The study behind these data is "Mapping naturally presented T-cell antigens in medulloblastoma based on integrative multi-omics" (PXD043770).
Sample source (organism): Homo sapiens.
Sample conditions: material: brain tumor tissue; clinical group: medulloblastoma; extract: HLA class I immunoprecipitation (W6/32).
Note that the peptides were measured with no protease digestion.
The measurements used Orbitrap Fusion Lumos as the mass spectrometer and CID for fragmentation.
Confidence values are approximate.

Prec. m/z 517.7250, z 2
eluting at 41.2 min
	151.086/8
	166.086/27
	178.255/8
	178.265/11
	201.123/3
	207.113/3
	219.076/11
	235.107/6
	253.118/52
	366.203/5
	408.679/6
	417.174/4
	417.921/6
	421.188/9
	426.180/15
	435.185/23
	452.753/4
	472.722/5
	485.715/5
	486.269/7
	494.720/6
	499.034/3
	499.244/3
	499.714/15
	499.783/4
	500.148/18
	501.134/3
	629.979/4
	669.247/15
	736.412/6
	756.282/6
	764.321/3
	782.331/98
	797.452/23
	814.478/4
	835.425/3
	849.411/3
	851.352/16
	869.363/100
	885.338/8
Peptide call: AEHDSELSF
P(correct): 90%
Mods: none
Elemental formula: C44H63N11O18
Monoisotopic mass: 1033.4353 Da
Precursor error: +0.2 ppm
Explained intensity: 66%
Organism: Homo sapiens
Peak assignments: y1 166.086 | y2 253.118 | y3 366.203 | b6 669.247 | b7 782.331 | b8 869.363 | b8 2+ 435.185 | y2-H2O 235.107 | y7-H2O 2+ 408.679 | b7-H2O 764.321 | b8-H2O 851.352 | b8-H2O 2+ 426.180 | int LS 201.123